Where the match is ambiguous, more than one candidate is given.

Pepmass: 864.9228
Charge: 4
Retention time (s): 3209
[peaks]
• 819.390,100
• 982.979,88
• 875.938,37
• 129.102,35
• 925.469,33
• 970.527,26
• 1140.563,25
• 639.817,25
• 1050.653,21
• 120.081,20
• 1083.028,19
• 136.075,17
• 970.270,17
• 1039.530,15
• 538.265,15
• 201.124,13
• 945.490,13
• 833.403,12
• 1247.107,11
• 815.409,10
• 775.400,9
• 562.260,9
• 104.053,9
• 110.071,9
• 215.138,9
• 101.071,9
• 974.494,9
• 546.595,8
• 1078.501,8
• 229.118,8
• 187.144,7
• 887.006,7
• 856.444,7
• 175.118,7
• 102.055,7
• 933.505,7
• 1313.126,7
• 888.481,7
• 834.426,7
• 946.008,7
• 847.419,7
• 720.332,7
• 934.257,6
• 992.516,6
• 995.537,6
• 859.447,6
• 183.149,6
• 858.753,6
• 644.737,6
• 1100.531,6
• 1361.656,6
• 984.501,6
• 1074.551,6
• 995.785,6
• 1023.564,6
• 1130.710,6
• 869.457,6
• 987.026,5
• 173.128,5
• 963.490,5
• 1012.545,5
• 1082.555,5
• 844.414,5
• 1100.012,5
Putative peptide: GSAQAFSAIMGGVDSIDVLPFDAAVRMPDEFSR
Assignment confidence: 0.90
Other candidates: n/a
Modified residues: none | Calculated monoisotopic mass: 3455.6490 Da | Precursor error: +3.8 ppm | Explained intensity: 59% | Protein match: Methylmalonyl-CoA mutase (Amuc_1984, B2UNS9) | Species: Akkermansia muciniphila | Precursor neutral mass: 3455.662 Da
Assignments: {"175.118": "y1", "538.265": "y4", "639.817": "y11(2+)", "819.390": "y14(2+)", "546.595": "y14(3+)", "875.938": "y15(2+)", "925.469": "y16(2+)", "982.979": "y17(2+)", "1039.530": "y18(2+)", "1083.028": "y19(2+)", "1140.563": "y20(2+)", "1247.107": "y23(2+)", "562.260": "b6", "720.332": "b8", "833.403": "b9", "1078.501": "b12", "815.409": "b9-H2O", "173.128": "internal SI-CO", "201.124": "internal SI", "229.118": "internal ID", "101.071": "imm(Q)", "102.055": "imm(E)", "104.053": "imm(M)", "120.081": "imm(F)"}

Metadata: organism=Akkermansia muciniphila ATCC BAA-835. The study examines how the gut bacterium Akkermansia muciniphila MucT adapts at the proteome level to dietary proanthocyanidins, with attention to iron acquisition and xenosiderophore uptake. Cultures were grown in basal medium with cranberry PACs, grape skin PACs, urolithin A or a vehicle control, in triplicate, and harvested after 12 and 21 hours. Experimental condition: strain: MucT (ATCC BAA-835); material: cells; medium: basal medium; treatment: vehicle control; time: 21 h. Peptides were generated by digestion with trypsin. The fragmentation method was HCD, and the measurements were made on Orbitrap Exploris 480.